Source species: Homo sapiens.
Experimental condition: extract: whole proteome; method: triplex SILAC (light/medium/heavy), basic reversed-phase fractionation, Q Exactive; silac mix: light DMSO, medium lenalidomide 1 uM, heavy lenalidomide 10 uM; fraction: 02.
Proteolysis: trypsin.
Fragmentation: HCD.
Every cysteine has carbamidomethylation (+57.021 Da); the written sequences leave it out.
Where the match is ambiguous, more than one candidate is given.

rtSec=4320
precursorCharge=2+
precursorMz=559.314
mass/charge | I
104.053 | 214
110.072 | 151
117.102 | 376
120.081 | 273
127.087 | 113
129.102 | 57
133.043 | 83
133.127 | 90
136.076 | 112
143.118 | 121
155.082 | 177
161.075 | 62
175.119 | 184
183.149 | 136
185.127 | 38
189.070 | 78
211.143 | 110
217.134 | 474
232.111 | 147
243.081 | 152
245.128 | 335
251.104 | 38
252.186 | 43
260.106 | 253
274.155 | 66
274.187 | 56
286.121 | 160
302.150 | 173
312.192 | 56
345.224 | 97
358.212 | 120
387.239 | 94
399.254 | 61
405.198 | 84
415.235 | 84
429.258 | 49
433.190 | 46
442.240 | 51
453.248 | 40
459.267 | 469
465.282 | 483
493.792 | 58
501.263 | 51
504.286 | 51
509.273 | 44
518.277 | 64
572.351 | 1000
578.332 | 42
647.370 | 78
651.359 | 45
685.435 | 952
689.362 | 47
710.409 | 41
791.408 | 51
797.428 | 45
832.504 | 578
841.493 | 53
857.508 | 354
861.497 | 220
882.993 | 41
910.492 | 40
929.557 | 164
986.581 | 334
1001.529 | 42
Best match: MGPFLLNAVR
Reliability: near certain, 99%
Mods: none | Matched intensity: 66% | Cleavages seen: 9 of 9 | From protein: TRPM8 channel-associated factor 2 (TCAF2, A6NFQ2) | Residues: 282-291 | Taxon: Homo sapiens | Residues whose order the peaks leave open: none
Peaks accounted for: imm(M) at 104.053, imm(F) at 120.081, internal-GP-CO at 127.087, internal-GP at 155.082, a_2 at 161.075, y_1 at 175.119, b_2 at 189.070, internal-PF-CO at 217.134, internal-PF at 245.128, y_2 at 274.187, b_3 at 286.121, internal-GPF at 302.150, y_3 at 345.224, internal-PFL at 358.212, a_4 at 405.198, internal-GPFL at 415.235, b_4 at 433.190, y_4-NH3 at 442.240, y_4 at 459.267, y_8^2 at 465.282, y_9^2 at 493.792, y_5 at 572.351, y_6 at 685.435, y_7 at 832.504, y_8 at 929.557, y_9 at 986.581